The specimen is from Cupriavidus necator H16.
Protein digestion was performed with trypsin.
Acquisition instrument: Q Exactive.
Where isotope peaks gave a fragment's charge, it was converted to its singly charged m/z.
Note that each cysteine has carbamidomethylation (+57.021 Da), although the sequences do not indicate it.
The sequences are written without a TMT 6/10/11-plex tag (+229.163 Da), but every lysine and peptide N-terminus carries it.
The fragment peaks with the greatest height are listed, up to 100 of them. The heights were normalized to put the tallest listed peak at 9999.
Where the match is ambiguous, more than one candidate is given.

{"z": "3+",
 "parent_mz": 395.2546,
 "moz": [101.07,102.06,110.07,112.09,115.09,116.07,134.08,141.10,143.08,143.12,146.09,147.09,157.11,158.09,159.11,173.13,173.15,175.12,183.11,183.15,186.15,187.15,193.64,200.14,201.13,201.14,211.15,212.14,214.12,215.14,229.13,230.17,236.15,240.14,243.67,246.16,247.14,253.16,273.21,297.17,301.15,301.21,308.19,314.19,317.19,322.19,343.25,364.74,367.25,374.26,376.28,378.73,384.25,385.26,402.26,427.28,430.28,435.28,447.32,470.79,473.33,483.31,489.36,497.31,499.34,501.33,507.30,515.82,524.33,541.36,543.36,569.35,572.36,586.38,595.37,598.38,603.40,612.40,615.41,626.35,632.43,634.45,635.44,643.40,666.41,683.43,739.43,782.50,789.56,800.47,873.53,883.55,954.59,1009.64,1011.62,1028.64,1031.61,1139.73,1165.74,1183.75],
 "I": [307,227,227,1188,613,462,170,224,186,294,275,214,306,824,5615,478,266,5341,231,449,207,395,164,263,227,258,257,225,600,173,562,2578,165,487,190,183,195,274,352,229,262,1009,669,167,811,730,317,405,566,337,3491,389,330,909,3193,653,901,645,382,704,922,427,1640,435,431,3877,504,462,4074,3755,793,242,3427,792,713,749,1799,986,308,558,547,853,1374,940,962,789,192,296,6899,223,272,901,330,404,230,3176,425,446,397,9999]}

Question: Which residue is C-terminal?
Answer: That is arginine (R).

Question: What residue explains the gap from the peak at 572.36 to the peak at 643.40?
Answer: The observed gap, 71.04, agrees with the residue mass of alanine (A), 71.04.

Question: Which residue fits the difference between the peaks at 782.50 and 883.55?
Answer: The gap is 101.05, which matches threonine (T), residue mass 101.05.

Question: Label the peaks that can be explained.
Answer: {"1183.75": "precursor", "175.12": "y1", "524.33": "y4-17", "501.33": "b3", "541.36": "y4", "572.36": "b4", "402.26": "b2", "230.17": "intact tag", "112.09": "imm(R-17)", "301.21": "b1", "612.40": "y5", "666.41": "y6-17", "643.40": "b5", "473.33": "a3", "883.55": "y8", "158.09": "y1-17", "683.43": "y6", "595.37": "y5-17", "427.28": "y3-17", "367.25": "PLR internal", "240.14": "AAP internal", "483.31": "b3-18", "1009.64": "b8", "273.21": "a1", "374.26": "a2", "384.25": "b2-18", "615.41": "a5", "157.11": "y1-18", "782.50": "y7", "314.19": "y2-17"}

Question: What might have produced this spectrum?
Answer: {"ATVAAPLRR": "very strong"}

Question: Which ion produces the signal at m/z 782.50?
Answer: Peak m/z 782.50 -> y7: the last 7 residues (VAAPLRR), charge 1+.